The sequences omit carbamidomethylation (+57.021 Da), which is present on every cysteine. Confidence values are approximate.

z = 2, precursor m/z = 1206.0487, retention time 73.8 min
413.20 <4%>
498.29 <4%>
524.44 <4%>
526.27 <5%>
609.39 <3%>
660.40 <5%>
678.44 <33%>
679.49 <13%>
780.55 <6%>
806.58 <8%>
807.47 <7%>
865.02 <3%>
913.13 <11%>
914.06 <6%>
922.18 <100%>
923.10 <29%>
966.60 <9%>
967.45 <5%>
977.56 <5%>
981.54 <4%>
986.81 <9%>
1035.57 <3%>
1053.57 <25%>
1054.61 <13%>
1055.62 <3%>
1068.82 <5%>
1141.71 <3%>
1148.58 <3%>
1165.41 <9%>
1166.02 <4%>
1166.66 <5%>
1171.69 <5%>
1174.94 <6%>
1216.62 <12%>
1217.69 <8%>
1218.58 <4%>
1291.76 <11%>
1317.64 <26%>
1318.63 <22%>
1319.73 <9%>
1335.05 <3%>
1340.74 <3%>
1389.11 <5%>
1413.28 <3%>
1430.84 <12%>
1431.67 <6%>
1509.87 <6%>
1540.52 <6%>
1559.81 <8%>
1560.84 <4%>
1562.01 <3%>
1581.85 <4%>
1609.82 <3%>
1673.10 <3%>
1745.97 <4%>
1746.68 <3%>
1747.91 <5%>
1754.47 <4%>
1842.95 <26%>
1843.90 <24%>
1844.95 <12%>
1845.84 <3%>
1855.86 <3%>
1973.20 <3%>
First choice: (fo)-TFYEPGEEITYSCKPGYVSR (highly likely)
Elemental formula: C108H155N25O36S; Error: +1.7 ppm; Bond coverage: 13 of 19; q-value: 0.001; Order taken from the database: F2-Y3, G6-E7, P15-G16, Y17-R20
Ions assigned:
413.20 <4%> [n/a]
498.29 <4%> [n/a]
524.44 <4%> [y4]
526.27 <5%> [n/a]
609.39 <3%> [n/a]
660.40 <5%> [y6-H2O]
678.44 <33%> [y6]
679.49 <13%> [y6 13C]
780.55 <6%> [y13++]
806.58 <8%> [y7]
807.47 <7%> [n/a]
865.02 <3%> [n/a]
913.13 <11%> [y16-H2O++]
914.06 <6%> [n/a]
922.18 <100%> [y16++]
923.10 <29%> [n/a]
966.60 <9%> [y8]
967.45 <5%> [y8 13C]
977.56 <5%> [y17-H2O++]
981.54 <4%> [b8]
986.81 <9%> [y17++]
1035.57 <3%> [y9-H2O]
1053.57 <25%> [y9]
1054.61 <13%> [y9 13C]
1055.62 <3%> [n/a]
1068.82 <5%> [n/a]
1141.71 <3%> [y19++]
1148.58 <3%> [n/a]
1165.41 <9%> [n/a]
1166.02 <4%> [n/a]
1166.66 <5%> [n/a]
1171.69 <5%> [n/a]
1174.94 <6%> [n/a]
1216.62 <12%> [y10]
1217.69 <8%> [y10 13C]
1218.58 <4%> [n/a]
1291.76 <11%> [n/a]
1317.64 <26%> [y11]
1318.63 <22%> [y11 13C]
1319.73 <9%> [n/a]
1335.05 <3%> [n/a]
1340.74 <3%> [b11-H2O]
1389.11 <5%> [n/a]
1413.28 <3%> [n/a]
1430.84 <12%> [y12]
1431.67 <6%> [y12 13C]
1509.87 <6%> [n/a]
1540.52 <6%> [n/a]
1559.81 <8%> [y13]
1560.84 <4%> [y13 13C]
1562.01 <3%> [n/a]
1581.85 <4%> [n/a]
1609.82 <3%> [n/a]
1673.10 <3%> [n/a]
1745.97 <4%> [y15]
1746.68 <3%> [n/a]
1747.91 <5%> [n/a]
1754.47 <4%> [n/a]
1842.95 <26%> [y16]
1843.90 <24%> [y16 13C]
1844.95 <12%> [n/a]
1845.84 <3%> [n/a]
1855.86 <3%> [n/a]
1973.20 <3%> [n/a]

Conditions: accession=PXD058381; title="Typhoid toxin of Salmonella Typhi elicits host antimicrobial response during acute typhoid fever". Sample species: Homo sapiens. Sample details: material: blood plasma, immunodepleted of 14 abundant proteins. The protein sample was treated with trypsin for digestion. Spectra from LTQ Orbitrap Elite, fragmentation method CID. Fragment tolerance: 0.5 m/z.